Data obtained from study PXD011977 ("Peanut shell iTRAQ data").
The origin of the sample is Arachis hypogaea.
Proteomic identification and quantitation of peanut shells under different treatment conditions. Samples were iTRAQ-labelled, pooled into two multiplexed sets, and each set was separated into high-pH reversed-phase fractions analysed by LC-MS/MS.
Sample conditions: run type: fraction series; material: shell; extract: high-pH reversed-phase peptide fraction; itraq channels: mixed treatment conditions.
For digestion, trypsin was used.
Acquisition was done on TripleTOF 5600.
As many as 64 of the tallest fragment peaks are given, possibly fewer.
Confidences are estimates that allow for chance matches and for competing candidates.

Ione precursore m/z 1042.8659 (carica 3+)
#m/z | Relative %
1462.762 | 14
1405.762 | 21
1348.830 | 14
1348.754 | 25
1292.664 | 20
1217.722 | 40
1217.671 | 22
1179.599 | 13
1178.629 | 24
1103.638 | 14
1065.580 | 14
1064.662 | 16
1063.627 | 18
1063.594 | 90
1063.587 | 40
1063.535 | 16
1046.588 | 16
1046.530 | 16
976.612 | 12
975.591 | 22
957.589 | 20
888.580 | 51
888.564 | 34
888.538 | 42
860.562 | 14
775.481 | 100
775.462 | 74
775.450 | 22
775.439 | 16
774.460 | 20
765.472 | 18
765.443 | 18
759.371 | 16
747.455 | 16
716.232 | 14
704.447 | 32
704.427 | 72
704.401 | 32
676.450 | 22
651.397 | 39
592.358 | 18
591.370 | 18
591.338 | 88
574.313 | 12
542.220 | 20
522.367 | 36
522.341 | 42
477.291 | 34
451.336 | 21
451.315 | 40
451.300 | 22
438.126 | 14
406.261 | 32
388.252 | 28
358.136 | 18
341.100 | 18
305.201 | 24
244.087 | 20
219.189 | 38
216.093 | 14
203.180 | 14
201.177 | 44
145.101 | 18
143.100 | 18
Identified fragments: 358.136 (int DQN), 406.261 (b1), 451.315 (y1), 477.291 (b2), 542.220 (int PSNNE), 574.313 (b3-NH3), 591.338 (b3), 651.397 (y3), 704.427 (b4), 759.371 (y11-H2O 2+), 765.443 (y4), 775.462 (b5), 888.538 (b6), 975.591 (b7), 1046.530 (y7-NH3), 1063.587 (y7), 1103.638 (b8), 1217.671 (b9), 1292.664 (y9), 1405.762 (b11), 1462.762 (b12)
ID: [iTRAQ8plex]-TANIALSQNMGGEDQNDPSNNEAK[iTRAQ8plex] (almost certain, 99%)
Molecular formula: C113[13C]14H208N38[15N]2O49S
Error: +19.6 ppm
Measured neutral mass: 3125.576 Da
Order not fixed by the main ion series: M10-G11, E13-Q15, N16-D17, P18-N20, E22-A23